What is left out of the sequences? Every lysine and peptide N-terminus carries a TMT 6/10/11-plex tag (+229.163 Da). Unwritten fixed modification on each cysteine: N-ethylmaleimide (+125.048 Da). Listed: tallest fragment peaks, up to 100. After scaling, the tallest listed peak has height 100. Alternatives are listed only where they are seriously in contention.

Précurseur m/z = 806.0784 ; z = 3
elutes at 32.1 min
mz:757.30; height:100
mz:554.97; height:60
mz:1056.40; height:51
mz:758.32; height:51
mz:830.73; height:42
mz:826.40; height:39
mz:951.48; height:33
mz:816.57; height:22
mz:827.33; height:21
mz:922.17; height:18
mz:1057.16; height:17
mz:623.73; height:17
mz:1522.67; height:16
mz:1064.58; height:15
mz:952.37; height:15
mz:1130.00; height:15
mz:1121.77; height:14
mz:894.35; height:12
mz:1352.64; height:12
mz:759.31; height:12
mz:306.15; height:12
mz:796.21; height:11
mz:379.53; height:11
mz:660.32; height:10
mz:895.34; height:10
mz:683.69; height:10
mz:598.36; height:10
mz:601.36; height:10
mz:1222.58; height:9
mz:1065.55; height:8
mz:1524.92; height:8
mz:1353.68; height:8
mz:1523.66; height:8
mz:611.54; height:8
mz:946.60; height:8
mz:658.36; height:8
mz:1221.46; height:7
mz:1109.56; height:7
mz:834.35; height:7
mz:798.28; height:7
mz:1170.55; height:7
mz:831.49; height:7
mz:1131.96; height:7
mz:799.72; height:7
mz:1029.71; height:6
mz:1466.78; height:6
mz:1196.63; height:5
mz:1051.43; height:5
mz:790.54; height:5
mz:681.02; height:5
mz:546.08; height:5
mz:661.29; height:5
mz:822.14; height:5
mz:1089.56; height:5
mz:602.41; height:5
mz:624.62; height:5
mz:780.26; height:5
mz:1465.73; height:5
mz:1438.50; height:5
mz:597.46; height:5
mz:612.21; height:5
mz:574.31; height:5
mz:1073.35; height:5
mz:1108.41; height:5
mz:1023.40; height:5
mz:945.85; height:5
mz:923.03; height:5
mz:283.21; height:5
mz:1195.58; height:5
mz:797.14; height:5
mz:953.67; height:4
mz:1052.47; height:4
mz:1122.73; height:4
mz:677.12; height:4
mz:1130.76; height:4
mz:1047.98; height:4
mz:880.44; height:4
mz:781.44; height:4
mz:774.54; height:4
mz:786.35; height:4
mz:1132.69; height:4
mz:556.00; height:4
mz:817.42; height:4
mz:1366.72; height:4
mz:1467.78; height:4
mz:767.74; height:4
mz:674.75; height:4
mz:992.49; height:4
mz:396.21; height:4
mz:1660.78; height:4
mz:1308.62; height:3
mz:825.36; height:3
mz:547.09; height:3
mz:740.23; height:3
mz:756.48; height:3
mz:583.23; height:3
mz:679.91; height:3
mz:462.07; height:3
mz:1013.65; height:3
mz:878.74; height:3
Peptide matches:
* ENQGPAPQGLMIGHPPQEMR (near certain)
Elemental formula: C100[13C]4H167N30[15N]O31S2; Calculated mass: 2415.1990 Da; Bond coverage: 14 of 19; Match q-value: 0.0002; Protein: pre-mRNA 3' end processing protein WDR33 (Wdr33, Q8K4P0); Location: 786-805
Assigned peaks: 306.15 y2 +MR; 660.32 y5 +PQE; 757.30 y6 +P; 894.35 y7 +H; 951.48 y8 +G; 1064.58 y9 +I; 1195.58 y10 +M; 598.36 y10^2+; 1308.62 y11 +L; 683.69 y12^2+ +G; 796.21 y14^2+ +PQ; 1029.71 y19^2+; 601.36 b3 +ENQ; 658.36 b4 +G; 826.40 b6 +PA; 1051.43 b8 +PQ; 1352.64 b11 +GLM; 1465.73 b12 +I; 1522.67 b13 +G; 830.73 b14^2+ +H; 1056.40 b18^2+; 1121.77 b19^2+ +M; 554.97 y15^3+ or b9^2+; 661.29 y5 M+1; 758.32 y6 M+1; 827.33 b6 M+1; 952.37 y8 M+1; 1052.47 b8 M+1; 1065.55 y9 M+1; 1353.68 b11 M+1; 1523.66 b13 M+1

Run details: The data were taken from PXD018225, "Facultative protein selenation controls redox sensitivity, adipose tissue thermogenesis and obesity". Sample organism: Mus musculus. The sample was digested using trypsin. Instrument used: LTQ Orbitrap Velos. Fragmentation used: CID. The fragment scans are low resolution (about ±0.5 m/z).